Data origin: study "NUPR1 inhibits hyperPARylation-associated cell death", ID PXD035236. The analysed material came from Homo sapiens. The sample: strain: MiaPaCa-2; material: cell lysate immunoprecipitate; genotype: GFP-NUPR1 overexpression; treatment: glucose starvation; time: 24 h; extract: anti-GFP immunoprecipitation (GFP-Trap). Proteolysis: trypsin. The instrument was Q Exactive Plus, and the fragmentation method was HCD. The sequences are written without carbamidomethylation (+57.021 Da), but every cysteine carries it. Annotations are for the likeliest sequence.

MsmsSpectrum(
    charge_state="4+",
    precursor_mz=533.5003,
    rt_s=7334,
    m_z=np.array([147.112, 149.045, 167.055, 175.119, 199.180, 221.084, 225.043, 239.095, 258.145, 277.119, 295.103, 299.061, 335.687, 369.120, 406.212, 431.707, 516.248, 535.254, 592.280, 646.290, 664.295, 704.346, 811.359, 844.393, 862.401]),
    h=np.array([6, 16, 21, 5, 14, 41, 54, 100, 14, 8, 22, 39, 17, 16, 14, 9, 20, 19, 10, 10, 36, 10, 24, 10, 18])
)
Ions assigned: 147.112 = y(1) +K | 406.212 = y(3) +MQ | 535.254 = y(4) +E | 664.295 = y(5) +E | 811.359 = y(6) +F | 516.248 = b(9)++ | 258.145 = y(2)-NH3 | 646.290 = y(5)-H2O
Proposed sequence: GKHDFIGEFSTTFEEMQK
How sure: strong, 90%
Close rivals: nothing close
Mods: none; Elemental formula: C95H139N23O31S; Theoretical neutral mass: 2129.9728 Da; Matched intensity: 26%; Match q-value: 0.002; Protein match: Copine-7 (CPNE7, Q9UBL6); Position in protein: 312-329; Organism: Homo sapiens; Neutral mass: 2129.972 Da